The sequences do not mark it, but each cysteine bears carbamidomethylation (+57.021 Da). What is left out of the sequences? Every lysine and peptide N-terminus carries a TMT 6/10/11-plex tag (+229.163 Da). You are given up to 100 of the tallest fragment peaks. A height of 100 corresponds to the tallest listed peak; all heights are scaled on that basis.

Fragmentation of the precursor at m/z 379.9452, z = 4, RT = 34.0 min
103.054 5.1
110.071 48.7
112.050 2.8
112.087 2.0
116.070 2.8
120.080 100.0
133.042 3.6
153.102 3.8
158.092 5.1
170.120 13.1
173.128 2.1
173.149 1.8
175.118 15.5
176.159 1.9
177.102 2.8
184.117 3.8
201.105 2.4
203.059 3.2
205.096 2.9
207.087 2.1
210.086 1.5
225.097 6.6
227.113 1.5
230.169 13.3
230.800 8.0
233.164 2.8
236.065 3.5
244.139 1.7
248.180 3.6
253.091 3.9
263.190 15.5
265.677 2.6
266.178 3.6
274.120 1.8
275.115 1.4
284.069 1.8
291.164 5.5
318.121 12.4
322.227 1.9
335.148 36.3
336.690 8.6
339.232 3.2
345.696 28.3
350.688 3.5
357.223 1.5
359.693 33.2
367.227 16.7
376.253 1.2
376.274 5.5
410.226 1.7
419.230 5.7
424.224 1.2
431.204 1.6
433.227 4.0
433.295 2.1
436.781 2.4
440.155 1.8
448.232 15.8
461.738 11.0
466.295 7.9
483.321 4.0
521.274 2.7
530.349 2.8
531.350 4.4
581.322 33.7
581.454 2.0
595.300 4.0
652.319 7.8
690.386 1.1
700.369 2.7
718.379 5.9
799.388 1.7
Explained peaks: 175.12 = y1; 335.15 = y2; 448.23 = y3; 595.30 = y4; 652.32 = y5; 799.39 = y6; 367.23 = b1; 184.12 = b1 2+; 466.30 = b2; 581.32 = b3; 291.16 = b3 2+; 718.38 = b4; 359.69 = b4 2+; 433.23 = b5 2+; 461.74 = b6 2+; 158.09 = y1-NH3; 318.12 = y2-NH3; 431.20 = y3-NH3; 700.37 = b4-H2O; 350.69 = b4-H2O 2+; 424.22 = b5-H2O 2+; 339.23 = a1; 690.39 = a4; 177.10 = int(FG-CO); 205.10 = int(FG); 225.10 = int(DH-CO); 253.09 = int(DH); 274.12 = int(IC); 110.07 = imm. H; 112.09 = imm. R-NH3; 120.08 = imm. F; 133.04 = imm. C(cam); 230.17 = cleaved tag
Proposed sequence: HVDHFGFICR
Est. probability: 99%
PTMs: only the fixed ones
Elemental formula: C66[13C]4H102N19[15N]O16S
Calculated mass: 1515.7608 Da
Bonds covered: 9 of 9

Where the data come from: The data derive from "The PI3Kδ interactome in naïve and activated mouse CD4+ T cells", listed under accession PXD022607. The sample was obtained from Mus musculus. Proteolytic enzyme: trypsin. The fragmentation method was HCD, and the measurements were made on Q Exactive Plus.